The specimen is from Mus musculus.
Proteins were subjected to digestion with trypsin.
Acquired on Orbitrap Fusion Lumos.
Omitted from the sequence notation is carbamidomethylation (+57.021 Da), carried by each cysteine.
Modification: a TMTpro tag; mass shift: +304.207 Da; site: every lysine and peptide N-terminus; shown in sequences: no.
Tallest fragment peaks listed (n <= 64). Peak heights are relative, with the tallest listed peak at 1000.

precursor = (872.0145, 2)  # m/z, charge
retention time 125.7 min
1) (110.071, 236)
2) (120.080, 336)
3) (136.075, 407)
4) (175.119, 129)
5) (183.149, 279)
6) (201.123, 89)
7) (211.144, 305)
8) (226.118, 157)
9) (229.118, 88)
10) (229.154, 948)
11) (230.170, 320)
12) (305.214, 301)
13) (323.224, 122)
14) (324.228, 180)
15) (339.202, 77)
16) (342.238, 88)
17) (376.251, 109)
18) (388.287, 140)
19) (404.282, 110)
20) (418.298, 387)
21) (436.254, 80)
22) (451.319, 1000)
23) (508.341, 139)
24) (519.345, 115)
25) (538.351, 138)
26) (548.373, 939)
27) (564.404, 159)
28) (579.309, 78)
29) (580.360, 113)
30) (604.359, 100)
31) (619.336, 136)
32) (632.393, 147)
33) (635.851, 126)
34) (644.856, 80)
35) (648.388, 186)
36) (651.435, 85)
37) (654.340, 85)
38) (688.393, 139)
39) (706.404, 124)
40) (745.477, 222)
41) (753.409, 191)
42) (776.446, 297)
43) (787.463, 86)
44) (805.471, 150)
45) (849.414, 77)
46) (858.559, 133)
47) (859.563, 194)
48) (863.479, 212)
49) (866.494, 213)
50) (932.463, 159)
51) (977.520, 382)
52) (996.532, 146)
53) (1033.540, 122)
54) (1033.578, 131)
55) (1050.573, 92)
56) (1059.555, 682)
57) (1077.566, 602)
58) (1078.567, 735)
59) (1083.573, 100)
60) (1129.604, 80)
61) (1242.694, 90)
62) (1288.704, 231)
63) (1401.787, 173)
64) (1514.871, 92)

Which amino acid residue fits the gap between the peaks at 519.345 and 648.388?
The spacing comes out at 129.043. That corresponds to glutamate (E), residue mass 129.043.

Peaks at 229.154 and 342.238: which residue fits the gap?
The interval measures 113.084 and matches leucine or isoleucine (L/I), residue mass 113.084.

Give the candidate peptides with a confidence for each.
LTEQSNTPLLLPL, probability 0.99

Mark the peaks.
229.154 -> y2; 1078.567 -> b7; 418.298 -> b1; 977.520 -> b6; 211.144 -> y2-H2O; 305.214 -> cleaved tag; 776.446 -> b4; 1288.704 -> b9; 863.479 -> b5; 648.388 -> b3; 324.228 -> y3-H2O; 1401.787 -> b10; 519.345 -> b2; 1050.573 -> a7; 1514.871 -> b11; 342.238 -> y3

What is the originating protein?
Isoform ZAKbeta of Mitogen-activated protein kinase kinase kinase 20 (Map3k20, Q9ESL4-2), residues 322 to 334.

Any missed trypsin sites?
No site was missed.